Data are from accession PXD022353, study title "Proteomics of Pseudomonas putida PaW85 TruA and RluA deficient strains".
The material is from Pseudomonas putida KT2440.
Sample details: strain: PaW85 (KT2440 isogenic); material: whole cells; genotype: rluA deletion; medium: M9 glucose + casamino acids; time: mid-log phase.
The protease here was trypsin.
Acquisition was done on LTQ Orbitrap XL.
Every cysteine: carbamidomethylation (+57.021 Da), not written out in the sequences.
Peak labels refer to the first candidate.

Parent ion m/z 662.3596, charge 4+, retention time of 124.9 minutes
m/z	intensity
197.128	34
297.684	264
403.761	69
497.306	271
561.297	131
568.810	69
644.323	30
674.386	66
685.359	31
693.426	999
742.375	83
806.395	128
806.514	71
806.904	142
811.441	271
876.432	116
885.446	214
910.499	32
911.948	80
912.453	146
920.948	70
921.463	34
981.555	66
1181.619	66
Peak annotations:
561.297,y5
674.386,y6
811.441,y7
910.499,y8
981.555,y9
1181.619,y11
685.359,y13^2+
742.375,y14^2+
806.395,y16^2+
885.446,y18^2+
920.948,y19^2+
497.306,b5
297.684,b6^2+
693.426,b7
806.514,b8
403.761,b8^2+
876.432,y18-H2O^2+
911.948,y19-H2O^2+
912.453,y19-NH3^2+
197.128,int. PV
806.904,y16^2+ isotope
Sequence: SAKPIPVIAGTGANSTAEAVHLTQNAK
Match confidence: 0.99
Close rivals: n/a
PTMs: none
Precursor mass error: -1.7 ppm
Backbone bonds with an ion: 14 of 26
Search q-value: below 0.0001
Protein match: 4-hydroxy-tetrahydrodipicolinate synthase (dapA, Q88NH2)
Position in protein: 70-96
Measured neutral mass: 2645.409 Da
Order not shown by the fragments: S1-I5, G10-T11, G12-A13, S15-T16, A17-E18, T23-K27